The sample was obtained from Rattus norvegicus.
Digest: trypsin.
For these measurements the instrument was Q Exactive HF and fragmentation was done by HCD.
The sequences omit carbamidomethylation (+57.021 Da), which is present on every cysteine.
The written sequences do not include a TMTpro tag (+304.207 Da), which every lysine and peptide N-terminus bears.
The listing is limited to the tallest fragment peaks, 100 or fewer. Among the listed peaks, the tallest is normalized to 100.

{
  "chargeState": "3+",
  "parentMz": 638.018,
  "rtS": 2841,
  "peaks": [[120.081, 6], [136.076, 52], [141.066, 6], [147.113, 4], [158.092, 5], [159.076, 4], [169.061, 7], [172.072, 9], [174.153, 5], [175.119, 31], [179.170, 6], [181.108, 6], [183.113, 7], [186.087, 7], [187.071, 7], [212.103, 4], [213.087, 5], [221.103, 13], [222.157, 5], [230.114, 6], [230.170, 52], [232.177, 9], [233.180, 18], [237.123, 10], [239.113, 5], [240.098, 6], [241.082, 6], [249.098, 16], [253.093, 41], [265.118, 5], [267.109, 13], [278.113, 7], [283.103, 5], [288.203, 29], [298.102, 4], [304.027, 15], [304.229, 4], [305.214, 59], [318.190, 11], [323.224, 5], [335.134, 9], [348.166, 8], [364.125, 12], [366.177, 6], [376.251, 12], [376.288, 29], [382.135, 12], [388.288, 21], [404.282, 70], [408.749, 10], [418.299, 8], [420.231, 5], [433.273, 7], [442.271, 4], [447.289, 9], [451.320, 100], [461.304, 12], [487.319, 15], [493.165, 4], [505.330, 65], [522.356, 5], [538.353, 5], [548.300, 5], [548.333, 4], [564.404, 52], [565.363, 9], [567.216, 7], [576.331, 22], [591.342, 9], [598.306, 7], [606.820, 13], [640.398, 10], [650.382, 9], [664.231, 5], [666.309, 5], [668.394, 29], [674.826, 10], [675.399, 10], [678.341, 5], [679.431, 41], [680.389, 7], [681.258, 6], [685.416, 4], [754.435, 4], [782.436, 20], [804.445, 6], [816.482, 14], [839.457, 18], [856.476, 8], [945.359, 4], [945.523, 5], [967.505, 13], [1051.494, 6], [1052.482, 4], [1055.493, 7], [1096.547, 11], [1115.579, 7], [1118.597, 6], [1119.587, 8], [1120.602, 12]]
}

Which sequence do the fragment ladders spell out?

The precursor, m/z 638.018 with charge state 3+, has neutral mass 1911.032 Da.

y series read C-terminus first; origin at water plus a proton (19.018):
y1 451.320: +432.302 = K(+304.21)
y2 564.404: +113.084 = L/I
y3 679.431: +115.027 = D
y4 816.482: +137.051 = H
y5 945.523: +129.041 = E
Interval from the last y ion to the full peptide (MH+): 966.52 = a gap, left open

b ions in order from the N-terminus, measured from a proton (1.007):
b1 404.282: +403.275 = V with the terminal +304.21
b2 505.330: +101.048 = T
b3 668.394: +163.064 = Y
b4 782.436: +114.042 = N
b5 839.457: +57.021 = G

Across the two ladders, b 839.457 to the complement of y 945.523: 128.07 = Q

Spectrum assigned to VTYNGQEHDIK (calc. 1911.035 Da). Telling L from I takes more than these masses.

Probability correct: 0.99
Identified fragments: 451.320 [y1] | 564.404 [y2] | 679.431 [y3] | 816.482 [y4] | 408.749 [y4(2+)] | 945.523 [y5] | 404.282 [b1] | 505.330 [b2] | 668.394 [b3] | 782.436 [b4] | 839.457 [b5] | 674.826 [b9(2+)] | 487.319 [b2-H2O] | 650.382 [b3-H2O] | 666.309 [b9-NH3(2+)] | 376.288 [a1] | 640.398 [a3] | 158.092 [internal GQ-CO] | 172.072 [internal NG] | 186.087 [internal GQ] | 237.123 [internal TY-CO] | 239.113 [internal EH-CO] | 249.098 [internal EH-H2O] | 253.093 [internal HD] | 265.118 [internal TY] | 267.109 [internal EH] | 278.113 [internal YN] | 335.134 [internal YNG] | 364.125 [internal EHD-H2O] | 366.177 [internal HDI] | 382.135 [internal EHD] | 136.076 [imm Y] | 305.214 [tag ion]